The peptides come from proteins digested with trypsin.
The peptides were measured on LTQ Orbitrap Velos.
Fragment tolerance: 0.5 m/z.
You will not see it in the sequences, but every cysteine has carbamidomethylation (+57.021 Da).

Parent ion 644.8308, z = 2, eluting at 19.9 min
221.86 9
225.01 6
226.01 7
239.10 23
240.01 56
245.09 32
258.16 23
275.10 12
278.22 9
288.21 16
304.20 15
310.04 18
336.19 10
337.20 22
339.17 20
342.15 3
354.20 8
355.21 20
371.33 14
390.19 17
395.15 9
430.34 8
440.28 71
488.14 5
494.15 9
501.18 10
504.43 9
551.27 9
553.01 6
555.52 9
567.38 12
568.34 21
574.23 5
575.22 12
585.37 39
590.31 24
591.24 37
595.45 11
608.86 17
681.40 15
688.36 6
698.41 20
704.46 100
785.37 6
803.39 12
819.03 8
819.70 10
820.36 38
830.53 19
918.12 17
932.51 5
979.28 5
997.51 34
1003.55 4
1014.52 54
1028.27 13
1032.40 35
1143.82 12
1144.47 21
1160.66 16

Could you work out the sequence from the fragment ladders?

With a charge of 2+, the precursor at m/z 644.8308 amounts to 1287.647 Da as a neutral molecule.

Here is the y series, read from the C-terminus and starting from water plus a proton (19.018):
y2 275.10: +256.08 = tentatively K/Q + K/Q
y3 390.19: +115.09 = D
y4 504.43: +114.24 = N
y5 591.24: +86.81 = S
y6 704.46: +113.22 = L/I
y? 1032.40: +327.94 = a gap of unknown composition
y? 1160.66: +128.26 = K/Q
From the last y ion to the intact peptide (MH+): 127.99 = K/Q

Stepping through the b ions from the N-terminus, beginning from a proton (1.007):
b? 371.33: +370.32 = a gap of unknown composition
b? 585.37: +214.04 = maybe D + V, or L/I + T; order not shown
b? 698.41: +113.04 = L/I
b? 785.37: +86.96 = S
b? 1014.52: +229.15 = maybe D + N, or K/Q + T; order not shown
Interval from the last b ion to the full peptide (MH+ less H2O): 256.12 = tentatively K/Q + K/Q

Given the precursor mass, the b ion at 371.33 and the y ion at 1032.40 break bonds that are 114.07 apart: N

Combined: (K/Q)(K/Q)N[214.04]LSND[256.08]. These steps give only the mass of each gap. L = Leu or Ile.

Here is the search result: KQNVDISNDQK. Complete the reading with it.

Gap 214.04 -> VD (214.095)
Gap 256.08 -> QK (256.154)
The whole peptide comes to 1287.642 Da, against 1287.647 measured.

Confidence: 99%
Marked peaks:
239.10,b2-H2O
240.01,b2-NH3
258.16,y2-NH3
275.10,y2
354.20,b3-NH3
371.33,b3
390.19,y3
504.43,y4
567.38,b5-H2O
568.34,b5-NH3
574.23,y5-NH3
585.37,b5
591.24,y5
681.40,b6-NH3
698.41,b6
704.46,y6
785.37,b7
997.51,b9-NH3
1014.52,b9
1032.40,y9
1160.66,y10